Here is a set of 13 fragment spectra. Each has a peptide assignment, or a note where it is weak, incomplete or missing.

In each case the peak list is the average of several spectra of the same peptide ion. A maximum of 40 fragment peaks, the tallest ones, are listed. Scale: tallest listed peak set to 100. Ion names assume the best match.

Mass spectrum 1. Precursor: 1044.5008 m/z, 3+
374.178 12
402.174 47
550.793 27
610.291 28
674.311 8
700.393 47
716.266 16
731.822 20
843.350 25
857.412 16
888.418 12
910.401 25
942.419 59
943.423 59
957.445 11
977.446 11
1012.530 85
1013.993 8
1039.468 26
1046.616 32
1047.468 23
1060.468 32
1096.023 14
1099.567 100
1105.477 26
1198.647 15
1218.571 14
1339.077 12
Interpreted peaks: 374.178 [a4]; 402.174 [b4]; 700.393 [y6]; 843.350 [b8]; 942.419 [b9]; 943.423 [b9 M+1]; 957.445 [y17²⁺]; 1012.530 [y9]; 1013.993 [y18²⁺]; 1099.567 [y10]; 1105.477 [b10]; 1198.647 [y11]; 1218.571 [b11]
Call: AC(+57.02)GLPENTVYIEDINEDVSPTNPYPVPK
Conf.: 90%
Mods: carbamidomethylation on C2 | Share of listed intensity explained: 63% | Cleavages seen: 9 of 27 | Residues the ladder does not order: A1-L4, P5-T8, E12-D17, P20-N22, P23-K28

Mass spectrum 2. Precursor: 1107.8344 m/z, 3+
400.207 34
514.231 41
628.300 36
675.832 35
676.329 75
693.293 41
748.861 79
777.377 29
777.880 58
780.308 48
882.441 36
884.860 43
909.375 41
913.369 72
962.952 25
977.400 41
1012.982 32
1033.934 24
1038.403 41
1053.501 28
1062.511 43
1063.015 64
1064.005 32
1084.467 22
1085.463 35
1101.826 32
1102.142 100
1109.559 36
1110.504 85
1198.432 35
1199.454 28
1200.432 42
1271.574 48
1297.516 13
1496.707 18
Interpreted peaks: 400.207 [internal-TLQG]; 514.231 [b5]; 628.300 [b12²⁺]; 675.832 [b13-H2O²⁺]; 693.293 [y6]; 748.861 [b14²⁺]; 777.377 [b15²⁺]; 780.308 [y7]; 882.441 [b17²⁺]; 884.860 [y15²⁺]; 909.375 [y8]; 913.369 [y16²⁺]; 977.400 [y17²⁺]; 1012.982 [b19²⁺]; 1033.934 [y18²⁺]; 1038.403 [y9]; 1053.501 [b20-H2O²⁺]; 1062.511 [b20²⁺]; 1063.015 [b20²⁺ M+1]; 1084.467 [y19²⁺]; 1101.826 [p-H2O³⁺]; 1102.142 [p-NH3³⁺]; 1198.432 [y10]; 1199.454 [y10 M+1]; 1271.574 [b23²⁺]; 1297.516 [y11]; 1496.707 [b14]
Call: AHAYAPLDDSLTLQGPLC(+57.02)TVC(+57.02)EESNESESK
Conf.: 90%
Mods: carbamidomethylation on C18 and carbamidomethylation on C21 | Share of listed intensity explained: 74% | Cleavages seen: 13 of 29 | Residues the ladder does not order: A1-A5, P6-L11, P16-L17, C18-T19, N25-K30

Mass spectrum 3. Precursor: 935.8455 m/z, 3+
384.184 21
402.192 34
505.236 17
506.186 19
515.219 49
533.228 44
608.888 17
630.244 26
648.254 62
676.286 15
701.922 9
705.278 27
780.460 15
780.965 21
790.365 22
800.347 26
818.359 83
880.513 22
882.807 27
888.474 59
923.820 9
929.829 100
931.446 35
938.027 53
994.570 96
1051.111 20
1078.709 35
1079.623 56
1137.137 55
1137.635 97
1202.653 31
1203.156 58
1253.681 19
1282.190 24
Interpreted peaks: 384.184 [b5-H2O]; 402.192 [b5]; 505.236 [a6]; 515.219 [b6-H2O]; 533.228 [b6]; 630.244 [b7-H2O]; 648.254 [b7]; 705.278 [b8]; 780.460 [y14²⁺]; 780.965 [y14²⁺ M+1]; 790.365 [a9]; 800.347 [b9-H2O]; 818.359 [b9]; 880.513 [y16²⁺]; 888.474 [y25³⁺]; 929.829 [p-H2O³⁺]; 931.446 [b10]; 938.027 [y17²⁺]; 994.570 [y18²⁺]; 1051.111 [y19²⁺]; 1078.709 [y10]; 1079.623 [y20²⁺]; 1137.137 [y21²⁺]; 1137.635 [y21²⁺ M+1]; 1202.653 [y22²⁺]; 1203.156 [y22²⁺ M+1]
Call: AATGTMDGIIDTVSAWHPITPLLALLK
Conf.: 90%
Mods: none | Share of listed intensity explained: 89% | Cleavages seen: 10 of 26 | Residues the ladder does not order: T3-T5, T12-V13, S14-H17, P18-K27

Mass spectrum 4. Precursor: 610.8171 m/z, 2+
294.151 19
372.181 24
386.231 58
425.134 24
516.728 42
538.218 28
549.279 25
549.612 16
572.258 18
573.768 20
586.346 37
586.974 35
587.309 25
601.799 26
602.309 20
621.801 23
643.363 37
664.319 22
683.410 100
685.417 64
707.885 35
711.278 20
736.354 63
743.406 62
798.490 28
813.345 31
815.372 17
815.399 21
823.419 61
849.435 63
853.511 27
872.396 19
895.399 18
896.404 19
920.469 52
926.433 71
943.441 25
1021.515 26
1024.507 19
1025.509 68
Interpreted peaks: 372.181 [b5]; 572.258 [y5-NH3]; 601.799 [p-H2O²⁺]; 602.309 [p-H2O²⁺ M+1]; 736.354 [y6]; 849.435 [y7]; 920.469 [y8]; 1021.515 [y9]
Call: AGATALFQQEGK
Conf.: 90%
Mods: none | Share of listed intensity explained: 21% | Cleavages seen: 4 of 11 | Residues the ladder does not order: A1-A3, F7-K12

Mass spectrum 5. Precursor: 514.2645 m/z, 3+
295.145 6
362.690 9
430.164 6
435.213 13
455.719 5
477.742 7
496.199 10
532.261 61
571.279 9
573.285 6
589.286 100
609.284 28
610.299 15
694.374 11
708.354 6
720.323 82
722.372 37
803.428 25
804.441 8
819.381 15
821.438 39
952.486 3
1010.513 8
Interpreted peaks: 295.145 [y7²⁺]; 435.213 [y5]; 496.199 [b4]; 532.261 [y6]; 571.279 [y7-H2O]; 589.286 [y7]; 609.284 [b5]; 694.374 [a6]; 720.323 [y8]; 722.372 [b6]; 803.428 [b7-H2O]; 804.441 [b7-H2O M+1]; 819.381 [y9]; 821.438 [b7]; 952.486 [b8]
Call: DKDHLLVMGPSGSGK
Conf.: 99%
Mods: none | Share of listed intensity explained: 88% | Cleavages seen: 7 of 14 | Residues the ladder does not order: D1-H4, S11-K15

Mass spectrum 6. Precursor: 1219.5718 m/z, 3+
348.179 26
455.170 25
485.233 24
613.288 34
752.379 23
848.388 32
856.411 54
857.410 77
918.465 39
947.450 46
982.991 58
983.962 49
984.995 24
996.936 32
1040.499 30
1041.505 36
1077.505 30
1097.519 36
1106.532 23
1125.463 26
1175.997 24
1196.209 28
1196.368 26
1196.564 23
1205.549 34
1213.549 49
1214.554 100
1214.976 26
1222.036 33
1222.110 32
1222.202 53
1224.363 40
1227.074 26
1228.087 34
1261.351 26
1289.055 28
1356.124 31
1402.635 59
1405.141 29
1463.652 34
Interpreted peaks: 848.388 [y8]; 856.411 [b8]; 918.465 [b18²⁺]; 947.450 [y9]; 982.991 [b19²⁺]; 1040.499 [b20²⁺]; 1097.519 [b21²⁺]; 1205.549 [y11]; 1213.549 [p-H2O³⁺]; 1405.141 [b26²⁺]; 1463.652 [y13]
Call: APDLSQMIPKPETSGLGLEDNEEEEVDETGVEAK
Conf.: 60%

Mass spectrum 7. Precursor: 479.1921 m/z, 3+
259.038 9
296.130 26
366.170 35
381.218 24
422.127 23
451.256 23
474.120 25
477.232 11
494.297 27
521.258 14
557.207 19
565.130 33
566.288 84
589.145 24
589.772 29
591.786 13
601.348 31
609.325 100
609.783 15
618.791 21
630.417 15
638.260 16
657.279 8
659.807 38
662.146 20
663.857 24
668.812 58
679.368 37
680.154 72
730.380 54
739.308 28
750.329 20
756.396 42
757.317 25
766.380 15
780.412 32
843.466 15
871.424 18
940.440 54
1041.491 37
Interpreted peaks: 366.170 [internal-DLH]; 381.218 [y3]; 494.297 [y4]; 565.130 [b4]; 609.325 [y5]; 638.260 [y10²⁺]; 662.146 [b5-H2O]; 680.154 [b5]; 756.396 [y6]; 871.424 [y7]
Call: C(+57.02)DEC(+57.02)DFDLHPK
Conf.: 99%
Mods: carbamidomethylation on C1 and carbamidomethylation on C4 | Share of listed intensity explained: 32% | Cleavages seen: 6 of 10 | Residues the ladder does not order: D2-C4, H9-K11

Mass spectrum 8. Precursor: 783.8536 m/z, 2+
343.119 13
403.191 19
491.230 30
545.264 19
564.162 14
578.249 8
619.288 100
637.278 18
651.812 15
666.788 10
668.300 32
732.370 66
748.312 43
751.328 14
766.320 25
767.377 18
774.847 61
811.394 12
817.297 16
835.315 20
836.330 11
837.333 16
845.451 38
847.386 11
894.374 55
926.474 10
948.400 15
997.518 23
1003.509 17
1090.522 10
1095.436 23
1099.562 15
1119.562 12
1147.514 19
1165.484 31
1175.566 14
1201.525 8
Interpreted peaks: 491.230 [y4]; 564.162 [b6]; 619.288 [y6]; 732.370 [y7]; 817.297 [b9-H2O]; 835.315 [b9]; 836.330 [b9 M+1]; 845.451 [y8]; 948.400 [b10]; 1003.509 [y10]; 1175.566 [y12]
Call: C(+57.02)GSSGDGTLLGAGC(+57.02)VR
Conf.: 90%
Mods: carbamidomethylation on C1 and carbamidomethylation on C14 | Share of listed intensity explained: 39% | Cleavages seen: 6 of 15 | Residues the ladder does not order: C1-S4, G5-D6, G7-T8, G11-A12, G13-R16

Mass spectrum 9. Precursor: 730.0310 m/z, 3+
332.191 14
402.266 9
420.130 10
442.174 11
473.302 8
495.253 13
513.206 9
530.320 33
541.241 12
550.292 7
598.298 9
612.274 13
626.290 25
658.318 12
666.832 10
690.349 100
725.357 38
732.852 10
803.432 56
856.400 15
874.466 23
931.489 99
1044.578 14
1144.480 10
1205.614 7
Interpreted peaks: 332.191 [b3]; 402.266 [y4]; 420.130 [internal-MQC(+57.02)]; 442.174 [internal-FYM]; 473.302 [y5]; 495.253 [b4]; 530.320 [y6]; 541.241 [internal-FYMV]; 598.298 [a5]; 626.290 [b5]; 658.318 [y13-NH3²⁺]; 666.832 [y13²⁺]; 690.349 [y7]; 725.357 [b6]; 803.432 [y8]; 856.400 [b7]; 874.466 [y9]; 931.489 [y10]; 1044.578 [y11]; 1144.480 [b9]
Call: ALFYMVMQC(+57.02)LGAIC(+57.02)GAGVVK
Conf.: 99%
Mods: carbamidomethylation on C9 and carbamidomethylation on C14 | Share of listed intensity explained: 92% | Cleavages seen: 13 of 19 | Source protein: Aquaporin PIP1-5 (PIP1-5, Q9AR14) | Species: Zea mays | Residues the ladder does not order: A1-F3, Q8-C9, G17-K20

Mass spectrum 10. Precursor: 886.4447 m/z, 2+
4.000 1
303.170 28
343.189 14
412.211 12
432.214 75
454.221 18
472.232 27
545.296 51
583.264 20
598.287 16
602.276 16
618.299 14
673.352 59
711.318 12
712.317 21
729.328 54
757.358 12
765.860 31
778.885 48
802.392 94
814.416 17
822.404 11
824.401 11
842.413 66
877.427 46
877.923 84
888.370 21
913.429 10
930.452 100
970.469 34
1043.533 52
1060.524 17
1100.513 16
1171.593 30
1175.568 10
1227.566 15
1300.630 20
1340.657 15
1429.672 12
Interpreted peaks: 303.170 [y2]; 343.189 [b4]; 432.214 [y3]; 454.221 [b5-H2O]; 472.232 [b5]; 545.296 [y4]; 583.264 [b6-H2O]; 673.352 [y5]; 711.318 [b7-H2O]; 729.328 [b7]; 765.860 [y12²⁺]; 802.392 [y6]; 814.416 [a8]; 822.404 [y13²⁺]; 824.401 [b8-H2O]; 842.413 [b8]; 877.427 [p-H2O²⁺]; 877.923 [p-NH3²⁺]; 913.429 [y7-NH3]; 930.452 [y7]; 970.469 [b9]; 1043.533 [y8]; 1171.593 [y9]; 1227.566 [b11]; 1300.630 [y10]; 1340.657 [b12]; 1429.672 [y11]
Call: AGLTEEQLQEQIEQR
Conf.: 99%
Mods: none | Share of listed intensity explained: 83% | Cleavages seen: 12 of 14 | Residues the ladder does not order: A1-G2, Q14-R15

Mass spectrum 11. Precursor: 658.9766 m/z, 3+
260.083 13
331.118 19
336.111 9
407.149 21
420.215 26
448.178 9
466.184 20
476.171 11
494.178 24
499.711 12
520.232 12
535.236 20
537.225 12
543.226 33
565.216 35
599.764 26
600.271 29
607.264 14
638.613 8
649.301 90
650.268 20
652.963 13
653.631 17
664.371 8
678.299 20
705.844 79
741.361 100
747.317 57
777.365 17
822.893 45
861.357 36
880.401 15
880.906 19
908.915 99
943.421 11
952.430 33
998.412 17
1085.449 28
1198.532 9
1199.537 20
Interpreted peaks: 260.083 [internal-SGD]; 331.118 [b4]; 336.111 [internal-GDY]; 407.149 [internal-GDYA]; 420.215 [y4]; 466.184 [a5]; 476.171 [b5-H2O]; 494.178 [b5]; 499.711 [y9²⁺]; 535.236 [y5]; 537.225 [a6]; 543.226 [y10²⁺]; 565.216 [b6]; 599.764 [y11²⁺]; 600.271 [y11²⁺ M+1]; 649.301 [y12²⁺]; 650.268 [y6]; 652.963 [p-H2O³⁺]; 678.299 [b7]; 705.844 [y13²⁺]; 741.361 [y14²⁺]; 747.317 [y7]; 777.365 [b8]; 822.893 [y15²⁺]; 861.357 [y8]; 880.401 [y16²⁺]; 880.906 [y16²⁺ M+1]; 908.915 [y17²⁺]; 943.421 [y18-H2O²⁺]; 952.430 [y18²⁺]; 998.412 [y9]; 1085.449 [y10]; 1198.532 [y11]
Call: ASGDYAIVISHNPDN(+0.98)GTSR
Conf.: 99%
Mods: deamidation on N15 | Share of listed intensity explained: 92% | Cleavages seen: 15 of 18 | Residues the ladder does not order: G16-R19

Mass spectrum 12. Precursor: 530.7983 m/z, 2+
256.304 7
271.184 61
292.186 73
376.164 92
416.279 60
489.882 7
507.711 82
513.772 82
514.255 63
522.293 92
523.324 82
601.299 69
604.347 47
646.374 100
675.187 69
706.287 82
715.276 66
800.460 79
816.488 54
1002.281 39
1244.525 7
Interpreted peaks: 416.279 [y4]; 514.255 [b5]; 522.293 [p-NH3²⁺]; 604.347 [y6]; 816.488 [y8]
Call: (+42.01)-AMVLGMVLGK
Conf.: 90%
Mods: acetylation on the N-terminus | Share of listed intensity explained: 24% | Cleavages seen: 4 of 9 | Residues the ladder does not order: A1-M2, V3-L4, V7-K10

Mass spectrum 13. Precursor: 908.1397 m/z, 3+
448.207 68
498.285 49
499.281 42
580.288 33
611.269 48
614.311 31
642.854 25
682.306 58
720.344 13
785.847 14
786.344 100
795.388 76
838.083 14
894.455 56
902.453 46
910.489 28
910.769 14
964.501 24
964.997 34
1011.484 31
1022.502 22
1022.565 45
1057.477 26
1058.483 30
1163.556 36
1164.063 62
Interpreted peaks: 448.207 [y4]; 499.281 [b6]; 611.269 [y5]; 614.311 [b7]; 682.306 [y6]; 795.388 [y7]; 894.455 [y8]; 902.453 [p-NH3³⁺]; 1022.502 [y9]; 1022.565 [b11]
Call: AVTGAVDPVVLYVSGGNTQVIAYSEGR
Conf.: 90%
Mods: none | Share of listed intensity explained: 48% | Cleavages seen: 9 of 26 | Residues the ladder does not order: A1-V6, P8-L11, Y12-T18, S24-R27

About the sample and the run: Organism(s): Zea mays. Fragmented using CID.